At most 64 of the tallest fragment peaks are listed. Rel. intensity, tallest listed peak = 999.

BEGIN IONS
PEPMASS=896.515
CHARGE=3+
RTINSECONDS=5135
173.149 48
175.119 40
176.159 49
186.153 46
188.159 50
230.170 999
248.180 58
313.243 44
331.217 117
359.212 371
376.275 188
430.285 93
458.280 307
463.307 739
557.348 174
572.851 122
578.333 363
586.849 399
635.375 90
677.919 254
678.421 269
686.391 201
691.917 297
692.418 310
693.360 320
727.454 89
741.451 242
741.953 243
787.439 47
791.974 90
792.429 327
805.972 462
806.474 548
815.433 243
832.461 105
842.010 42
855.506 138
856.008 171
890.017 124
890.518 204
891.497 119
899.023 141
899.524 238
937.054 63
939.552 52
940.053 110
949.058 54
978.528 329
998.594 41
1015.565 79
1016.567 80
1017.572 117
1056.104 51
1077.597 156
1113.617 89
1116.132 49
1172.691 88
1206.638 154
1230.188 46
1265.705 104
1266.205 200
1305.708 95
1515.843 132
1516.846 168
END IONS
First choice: [TMT6plex]-EVVEEK[TMT6plex]PIVEVSVVDDSK[TMT6plex]
Certainty: very strong, 99%
Modified residues: a TMT 6/10/11-plex tag on the N-terminus, a TMT 6/10/11-plex tag on K6 and a TMT 6/10/11-plex tag on K18
Elemental formula: C111[13C]12H206N23[15N]3O39
Monoisotopic mass: 2686.5249 Da
Share of listed intensity explained: 81%
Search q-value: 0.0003
Taxon: Drosophila melanogaster
Measured neutral mass: 2686.523 Da
Residues the ladder does not order: none
Peak assignments: {"376.275": "y_1 +K[TMT6plex]", "463.307": "y_2 +S", "578.333": "y_3 +D", "693.360": "y_4 +D", "792.429": "y_5 +V", "891.497": "y_6 +V", "978.528": "y_7 +S", "1077.597": "y_8 +V", "1206.638": "y_9 +E", "1305.708": "y_10 +V", "1515.843": "y_12 +PI", "937.054": "y_13^2 +K[TMT6plex]", "359.212": "b_1 +[TMT6plex]-E", "458.280": "b_2 +V", "557.348": "b_3 +V", "686.391": "b_4 +E", "815.433": "b_5 +E", "1172.691": "b_6 +K[TMT6plex]", "586.849": "b_6^2", "635.375": "b_7^2 +P", "691.917": "b_8^2 +I", "741.451": "b_9^2 +V", "805.972": "b_10^2 +E", "855.506": "b_11^2 +V", "899.023": "b_12^2 +S", "890.017": "b_12-H2O^2", "939.552": "b_13-H2O^2", "331.217": "a_1", "430.285": "a_2", "787.439": "a_5", "890.518": "p-H2O^3", "230.170": "whole tag", "692.418": "b_8^2 iso1", "741.953": "b_9^2 iso1", "806.474": "b_10^2 iso1", "856.008": "b_11^2 iso1", "899.524": "b_12^2 iso1", "940.053": "b_13-H2O^2 iso1", "1516.846": "y_12 iso1"}

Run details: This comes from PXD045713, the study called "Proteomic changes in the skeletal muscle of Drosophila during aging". Species of origin: Drosophila melanogaster. The sample: run type: fraction series; strain: w1118; material: thorax (skeletal muscle), male; mixed conditions: age 1 week and 8 weeks; fraction: 3. Proteins were proteolysed with trypsin. The mass spectrometer used was Orbitrap Fusion, with HCD as the fragmentation method.